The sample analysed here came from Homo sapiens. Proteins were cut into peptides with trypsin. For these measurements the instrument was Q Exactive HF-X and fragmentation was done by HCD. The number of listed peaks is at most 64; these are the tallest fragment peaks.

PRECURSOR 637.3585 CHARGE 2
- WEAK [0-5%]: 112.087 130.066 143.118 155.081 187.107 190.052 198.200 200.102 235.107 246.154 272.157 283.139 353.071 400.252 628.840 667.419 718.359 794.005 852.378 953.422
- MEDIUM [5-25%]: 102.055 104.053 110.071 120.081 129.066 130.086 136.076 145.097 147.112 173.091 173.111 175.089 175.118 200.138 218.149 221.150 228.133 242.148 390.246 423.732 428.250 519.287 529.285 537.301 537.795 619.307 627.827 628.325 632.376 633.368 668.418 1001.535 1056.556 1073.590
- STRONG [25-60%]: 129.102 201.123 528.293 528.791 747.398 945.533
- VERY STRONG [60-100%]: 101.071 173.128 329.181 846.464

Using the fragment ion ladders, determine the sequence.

The precursor ion at m/z 637.3585 carries charge 2+, so its neutral mass is 1272.702 Da.

y series, read from the C-terminus, beginning at water plus a proton (19.018):
y1 147.112: +128.094 = K
y3 390.246: +243.134 = a gap, perhaps D + K, or R + S
y4 519.287: +129.041 = E
y5 632.376: +113.089 = L/I
y6 747.398: +115.022 = D
y7 846.464: +99.066 = V
y8 945.533: +99.069 = V
y9 1073.590: +128.057 = Q
Step from the last y ion to MH+: 200.12 = a gap, perhaps L/I + S, or T + V

Here is the b series, read from the N-terminus and starting from a proton (1.007):
b2 201.123: +200.116 = a gap, perhaps L/I + S, or T + V
b3 329.181: +128.058 = Q
b4 428.250: +99.069 = V

The steps fix [200.116]QVVDLE[243.134]K, where a mass stands for residues that they leave open. Mass does not tell L from I, so L stands for either.

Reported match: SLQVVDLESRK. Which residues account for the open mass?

SL accounts for the 200.116 gap (calc. 200.116).
SR accounts for the 243.134 gap (calc. 243.133).
Total: 1272.704 Da calculated, 1272.702 Da from the precursor.

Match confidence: 99%
Peak annotations:
101.071 → imm. Q
173.128 → a2
329.181 → b3
846.464 → y7
747.398 → y6
945.533 → y8
201.123 → b2
129.102 → y1-H2O
528.791 → y9-NH3++
528.293 → y9-H2O++
428.250 → b4
632.376 → y5
1073.590 → y9
200.138 → internal QV-CO
147.112 → y1
537.301 → y9++
390.246 → y3
519.287 → y4
130.086 → y1-NH3
228.133 → internal QV
102.055 → imm. E
242.148 → internal LQ
1056.556 → y9-NH3
423.732 → y7++
400.252 → a4
112.087 → imm. R-NH3
628.840 → p-NH3++